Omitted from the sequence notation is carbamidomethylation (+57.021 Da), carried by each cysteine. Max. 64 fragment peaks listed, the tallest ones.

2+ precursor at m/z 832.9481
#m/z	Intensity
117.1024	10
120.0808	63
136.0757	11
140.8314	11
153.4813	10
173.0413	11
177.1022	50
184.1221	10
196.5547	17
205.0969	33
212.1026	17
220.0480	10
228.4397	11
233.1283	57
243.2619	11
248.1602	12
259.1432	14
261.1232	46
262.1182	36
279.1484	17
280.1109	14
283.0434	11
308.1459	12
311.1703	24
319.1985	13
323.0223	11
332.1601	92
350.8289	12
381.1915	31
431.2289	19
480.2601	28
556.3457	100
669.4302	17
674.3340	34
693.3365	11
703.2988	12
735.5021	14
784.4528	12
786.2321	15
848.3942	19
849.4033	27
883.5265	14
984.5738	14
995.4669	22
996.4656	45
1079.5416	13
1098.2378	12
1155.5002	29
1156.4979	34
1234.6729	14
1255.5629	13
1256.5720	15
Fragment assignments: [(136.0757, "imm Y"), (233.1283, "a(2)"), (261.1232, "b(2)"), (311.1703, "internal-PNV"), (332.1601, "b(3)"), (431.2289, "b(4)"), (556.3457, "y(5)"), (669.4302, "y(6)"), (784.4528, "y(7)"), (883.5265, "y(8)"), (984.5738, "y(9)"), (996.4656, "b(9)"), (1234.6729, "y(11)")]
Proposed peptides:
1) PYAVSYTVDIPNVVK, firm, 99%
Formula: C78H121N17O23; Mass error: -0.3 ppm; Intensity explained: 38%; Neutral mass: 1663.882 Da; Residues the ladder does not order: P1-Y2, S5-Y6, P11-K15

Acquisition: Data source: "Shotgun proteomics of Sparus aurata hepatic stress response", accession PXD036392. Material from Sparus aurata was analysed. Enzyme: trypsin. The spectra were recorded on Q Exactive.